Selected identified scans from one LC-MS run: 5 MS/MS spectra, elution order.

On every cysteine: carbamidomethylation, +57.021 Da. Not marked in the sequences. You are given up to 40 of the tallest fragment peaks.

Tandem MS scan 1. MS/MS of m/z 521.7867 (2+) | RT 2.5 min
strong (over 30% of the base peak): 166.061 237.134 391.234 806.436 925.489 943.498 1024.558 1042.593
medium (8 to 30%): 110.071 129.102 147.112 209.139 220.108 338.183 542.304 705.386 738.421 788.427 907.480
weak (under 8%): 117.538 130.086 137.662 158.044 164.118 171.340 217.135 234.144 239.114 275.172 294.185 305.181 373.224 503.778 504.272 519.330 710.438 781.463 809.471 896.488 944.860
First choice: VHTGEKPFK
ID confidence: almost certain
Next best: none found
Error: -1.8 ppm
Order not fixed by the main ion series: G4-E5
Labelled peaks:
- imm. H, 110.071
- y1-18, 129.102
- y1-17, 130.086
- y1, 147.112
- a2, 209.139
- b2, 237.134
- int(HT), 239.114
- y2, 294.185
- b3, 338.183
- y3-18, 373.224
- y3, 391.234
- y4, 519.330
- y6, 705.386
- y7-18, 788.427
- y7, 806.436
- y8-18, 925.489
- y8, 943.498

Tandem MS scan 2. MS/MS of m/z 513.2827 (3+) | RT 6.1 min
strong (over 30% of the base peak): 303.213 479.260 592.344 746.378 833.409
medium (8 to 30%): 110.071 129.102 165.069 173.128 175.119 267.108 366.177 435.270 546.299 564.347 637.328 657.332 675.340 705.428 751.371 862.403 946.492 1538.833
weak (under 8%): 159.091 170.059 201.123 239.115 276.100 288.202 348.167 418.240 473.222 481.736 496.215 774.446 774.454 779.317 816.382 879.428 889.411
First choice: HEVLLISAEQDKR
ID confidence: almost certain
Next best: none found
Error: +0.2 ppm
Order not fixed by the main ion series: H1-E2
Labelled peaks:
- imm. H, 110.071
- int(IS-28), 173.128
- y1, 175.119
- int(IS), 201.123
- a2, 239.115
- b2, 267.108
- y2, 303.213
- b3-18, 348.167
- b3, 366.177
- y3, 418.240
- b4, 479.260
- y4, 546.299
- a5, 564.347
- b5, 592.344
- y5-18, 657.332
- y5, 675.340
- b6, 705.428
- y6, 746.378
- b7-18, 774.454
- y7-17, 816.382
- y7, 833.409
- y8, 946.492
Likely also present: M[Oxidation]QNSDFLR [z=2] - b2 276.100, y2 288.202, y3 435.270, y5 637.328, y6 751.371, y7 879.428

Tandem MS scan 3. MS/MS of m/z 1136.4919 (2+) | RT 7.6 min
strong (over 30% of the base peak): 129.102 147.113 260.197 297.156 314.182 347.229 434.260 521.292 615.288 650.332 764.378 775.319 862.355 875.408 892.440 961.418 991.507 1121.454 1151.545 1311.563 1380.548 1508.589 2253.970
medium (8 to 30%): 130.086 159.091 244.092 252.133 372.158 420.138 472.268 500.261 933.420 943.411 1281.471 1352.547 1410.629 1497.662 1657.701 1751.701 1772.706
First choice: KGQWDCSVCCVQNESSSLK
ID confidence: almost certain
Next best: none found
Error: -1.1 ppm
Order not fixed by the main ion series: K1-Q3
Labelled peaks:
- y1-18, 129.102
- y1-17, 130.086
- y1, 147.113
- imm. W, 159.091
- int(NE), 244.092
- y2, 260.197
- b3-17, 297.156
- b3, 314.182
- y3, 347.229
- int(VCC), 420.138
- y4, 434.260
- a4, 472.268
- b4, 500.261
- y5, 521.292
- b5, 615.288
- y6, 650.332
- y7, 764.378
- b6, 775.319
- b7, 862.355
- y8-17, 875.408
- y8, 892.440
- a8, 933.420
- b8-18, 943.411
- b8, 961.418
- y9, 991.507
- b9, 1121.454
- y10, 1151.545
- b10, 1281.471
- y11, 1311.563
- a11, 1352.547
- b11, 1380.548
- y12, 1410.629
- y13, 1497.662
- b12, 1508.589
- y14, 1657.701
- b14, 1751.701
- y15, 1772.706

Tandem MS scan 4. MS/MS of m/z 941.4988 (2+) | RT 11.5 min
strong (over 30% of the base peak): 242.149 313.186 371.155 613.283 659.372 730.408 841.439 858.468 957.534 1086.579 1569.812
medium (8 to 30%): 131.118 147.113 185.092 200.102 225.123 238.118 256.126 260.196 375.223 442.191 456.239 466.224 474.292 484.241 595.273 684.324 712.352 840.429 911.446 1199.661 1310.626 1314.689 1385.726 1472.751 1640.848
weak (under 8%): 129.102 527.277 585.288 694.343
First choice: IQAPSADLEVQAGQVDLK
ID confidence: almost certain
Next best: none found
Error: -0.7 ppm
Order not fixed by the main ion series: I1-Q2, G13-Q14
Labelled peaks:
- y1-18, 129.102
- y1, 147.113
- int(PS), 185.092
- int(QA), 200.102
- b2-17, 225.123
- b2, 242.149
- y2, 260.196
- b3, 313.186
- int(PSAD), 371.155
- y3, 375.223
- y4, 474.292
- int(PSADL), 484.241
- int(PSADLE), 613.283
- y6, 659.372
- y7, 730.408
- y8-17, 841.439
- y8, 858.468
- y9, 957.534
- y10, 1086.579
- y11, 1199.661
- y12, 1314.689
- y13, 1385.726
- y14, 1472.751
- y15, 1569.812
- y16, 1640.848

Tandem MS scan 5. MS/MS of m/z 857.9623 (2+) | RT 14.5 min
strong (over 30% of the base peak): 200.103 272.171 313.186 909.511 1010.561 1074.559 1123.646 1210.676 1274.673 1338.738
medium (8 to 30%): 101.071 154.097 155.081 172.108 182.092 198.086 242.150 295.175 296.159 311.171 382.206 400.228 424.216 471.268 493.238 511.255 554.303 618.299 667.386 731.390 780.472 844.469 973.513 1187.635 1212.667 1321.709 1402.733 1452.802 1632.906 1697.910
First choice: QALQSLTELLM[Oxidation]AQPR
ID confidence: almost certain
Next best: none found
Error: +1.0 ppm
Order not fixed by the main ion series: Q1-A2, P14-R15
Labelled peaks:
- a1, 101.071
- a2, 172.108
- b2-18, 182.092
- b2, 200.103
- int(LQ), 242.150
- y2, 272.171
- b3-18, 295.175
- b3-17, 296.159
- b3, 313.186
- y3, 400.228
- b4-17, 424.216
- y4, 471.268
- b5-17, 511.255
- y5-64, 554.303
- y5, 618.299
- y6-64, 667.386
- y6, 731.390
- y7-64, 780.472
- y7, 844.469
- y8-64, 909.511
- y8, 973.513
- y9-64, 1010.561
- y9, 1074.559
- y10-64, 1123.646
- y10, 1187.635
- y11-64, 1210.676
- y11, 1274.673
- y12-64, 1338.738
- y12, 1402.733

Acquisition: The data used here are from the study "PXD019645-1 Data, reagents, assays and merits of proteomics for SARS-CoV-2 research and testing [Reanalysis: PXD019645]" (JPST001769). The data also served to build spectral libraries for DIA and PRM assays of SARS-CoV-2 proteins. Cleavage enzyme: trypsin. Instrument: Orbitrap Fusion Lumos.